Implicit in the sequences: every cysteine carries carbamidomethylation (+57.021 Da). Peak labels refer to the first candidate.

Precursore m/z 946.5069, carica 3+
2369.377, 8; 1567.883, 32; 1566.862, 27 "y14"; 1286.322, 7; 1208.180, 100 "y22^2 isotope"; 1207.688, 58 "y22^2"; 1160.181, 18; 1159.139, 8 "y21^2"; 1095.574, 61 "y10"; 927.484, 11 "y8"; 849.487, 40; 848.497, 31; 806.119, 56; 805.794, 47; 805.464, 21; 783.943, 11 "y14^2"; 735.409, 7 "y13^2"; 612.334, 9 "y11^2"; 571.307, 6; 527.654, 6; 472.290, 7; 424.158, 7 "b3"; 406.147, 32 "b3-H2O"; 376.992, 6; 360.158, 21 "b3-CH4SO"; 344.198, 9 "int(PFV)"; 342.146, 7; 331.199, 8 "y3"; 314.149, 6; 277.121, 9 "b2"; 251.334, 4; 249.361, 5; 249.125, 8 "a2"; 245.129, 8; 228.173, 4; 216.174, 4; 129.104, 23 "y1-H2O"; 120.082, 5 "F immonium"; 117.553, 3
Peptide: EFM(ox)PPGLQELIPFVKPAPIEQEPSK
ID confidence: 90%
Next best: none
Error: +9.4 ppm
Backbone bonds with an ion: 9 of 24
Neutral mass: 2836.499 Da
Order not fixed by the main ion series: E1-F2, P5-I11, F13-V14, P16-A17, P18-E22, P23-K25

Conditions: Taxonomy: Homo sapiens. Digestion was done with trypsin. Fragmentation by HCD.